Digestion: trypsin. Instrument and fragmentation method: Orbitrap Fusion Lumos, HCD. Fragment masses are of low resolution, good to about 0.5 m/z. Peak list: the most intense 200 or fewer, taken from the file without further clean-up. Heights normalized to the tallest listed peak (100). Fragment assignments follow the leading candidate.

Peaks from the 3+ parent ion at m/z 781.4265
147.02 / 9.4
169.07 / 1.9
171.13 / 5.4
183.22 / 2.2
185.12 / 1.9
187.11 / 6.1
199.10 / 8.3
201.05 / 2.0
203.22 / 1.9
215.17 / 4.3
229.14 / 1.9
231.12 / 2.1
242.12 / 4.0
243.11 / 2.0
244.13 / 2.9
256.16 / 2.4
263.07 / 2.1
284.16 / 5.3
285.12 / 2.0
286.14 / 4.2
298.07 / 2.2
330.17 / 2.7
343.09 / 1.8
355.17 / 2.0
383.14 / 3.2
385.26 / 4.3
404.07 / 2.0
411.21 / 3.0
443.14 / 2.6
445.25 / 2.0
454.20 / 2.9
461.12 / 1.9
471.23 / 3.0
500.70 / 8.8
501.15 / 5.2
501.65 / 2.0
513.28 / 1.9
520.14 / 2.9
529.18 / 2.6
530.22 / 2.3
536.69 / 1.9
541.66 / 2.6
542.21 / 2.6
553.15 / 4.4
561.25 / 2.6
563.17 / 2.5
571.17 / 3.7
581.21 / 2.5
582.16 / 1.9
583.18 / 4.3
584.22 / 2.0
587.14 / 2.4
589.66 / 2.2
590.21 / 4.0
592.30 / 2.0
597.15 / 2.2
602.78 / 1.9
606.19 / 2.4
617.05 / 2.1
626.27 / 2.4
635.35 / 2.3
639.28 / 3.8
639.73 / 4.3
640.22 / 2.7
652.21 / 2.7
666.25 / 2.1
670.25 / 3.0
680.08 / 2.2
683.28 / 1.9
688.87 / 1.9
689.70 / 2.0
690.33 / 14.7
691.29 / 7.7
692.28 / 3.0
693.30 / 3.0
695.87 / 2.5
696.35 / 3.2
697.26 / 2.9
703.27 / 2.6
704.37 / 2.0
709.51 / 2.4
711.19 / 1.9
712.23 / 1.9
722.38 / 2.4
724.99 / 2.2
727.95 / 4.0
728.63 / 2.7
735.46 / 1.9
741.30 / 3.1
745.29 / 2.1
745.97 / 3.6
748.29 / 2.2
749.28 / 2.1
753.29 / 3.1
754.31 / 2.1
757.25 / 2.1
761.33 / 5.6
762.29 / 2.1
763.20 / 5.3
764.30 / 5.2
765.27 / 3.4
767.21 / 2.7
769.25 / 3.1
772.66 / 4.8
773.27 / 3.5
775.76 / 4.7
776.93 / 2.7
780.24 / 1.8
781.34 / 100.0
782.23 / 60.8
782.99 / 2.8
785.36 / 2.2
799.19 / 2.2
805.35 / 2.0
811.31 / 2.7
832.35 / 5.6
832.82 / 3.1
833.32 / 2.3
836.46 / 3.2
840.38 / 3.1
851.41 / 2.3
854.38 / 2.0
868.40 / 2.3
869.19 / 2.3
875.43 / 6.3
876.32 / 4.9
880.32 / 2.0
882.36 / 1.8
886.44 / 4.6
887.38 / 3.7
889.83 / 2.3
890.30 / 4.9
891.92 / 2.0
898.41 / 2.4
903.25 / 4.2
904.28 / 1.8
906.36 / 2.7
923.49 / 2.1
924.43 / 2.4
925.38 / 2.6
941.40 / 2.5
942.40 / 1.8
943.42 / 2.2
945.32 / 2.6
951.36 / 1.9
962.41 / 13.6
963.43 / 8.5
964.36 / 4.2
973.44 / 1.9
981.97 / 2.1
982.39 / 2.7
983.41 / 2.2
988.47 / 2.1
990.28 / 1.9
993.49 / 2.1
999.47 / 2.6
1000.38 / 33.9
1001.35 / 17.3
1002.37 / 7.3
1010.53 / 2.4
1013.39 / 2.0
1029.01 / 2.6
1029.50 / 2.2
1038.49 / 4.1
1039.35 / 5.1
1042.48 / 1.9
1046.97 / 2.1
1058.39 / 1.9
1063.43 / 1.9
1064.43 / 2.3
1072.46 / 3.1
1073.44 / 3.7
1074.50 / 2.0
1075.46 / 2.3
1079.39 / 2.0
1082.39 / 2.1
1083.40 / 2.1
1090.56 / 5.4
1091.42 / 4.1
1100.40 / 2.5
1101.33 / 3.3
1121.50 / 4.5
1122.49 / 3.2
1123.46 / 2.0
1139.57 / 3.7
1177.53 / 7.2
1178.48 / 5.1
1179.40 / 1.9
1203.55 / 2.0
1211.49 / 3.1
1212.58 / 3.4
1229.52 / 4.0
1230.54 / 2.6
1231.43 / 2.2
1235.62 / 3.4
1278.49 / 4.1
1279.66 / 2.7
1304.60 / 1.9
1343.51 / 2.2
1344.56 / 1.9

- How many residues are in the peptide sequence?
  Length: 23 residues.

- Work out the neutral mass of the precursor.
  Using (m/z − 1.00728) × 3, the mass is 2341.258 Da.

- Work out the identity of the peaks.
  m/z 147.02: y(1) +K
m/z 690.33: y(6)
m/z 761.33: y(7) +A
m/z 875.43: y(8) +N
m/z 962.41: y(9) +S
m/z 1090.56: y(10) +Q
m/z 1203.55: y(11) +L
m/z 1304.60: y(12) +T
m/z 199.10: b(2) +VV
m/z 286.14: b(3) +S
m/z 383.14: b(4) +P
m/z 868.40: b(9)
m/z 925.38: b(10) +G
m/z 1038.49: b(11) +L
m/z 1139.57: b(12) +T
m/z 1073.44: y(10)-NH3
m/z 171.13: a(2)
m/z 840.38: a(9)
m/z 691.29: y(6) isotope
m/z 762.29: y(7) isotope
m/z 963.43: y(9) isotope
m/z 1074.50: y(10)-NH3 isotope
m/z 1091.42: y(10) isotope

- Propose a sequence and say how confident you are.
  VVSPGIDLSGLTLQSNAPSM(+15.99)LVK - 99%

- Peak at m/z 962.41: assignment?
  Identity of m/z 962.41: y(9) - the last 9 residues (SNAPSMLVK), charge 1+.

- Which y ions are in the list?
  y1, y6, y7, y8, y9, y10, y11 and y12.

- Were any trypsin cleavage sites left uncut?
  Missed cleavages: none.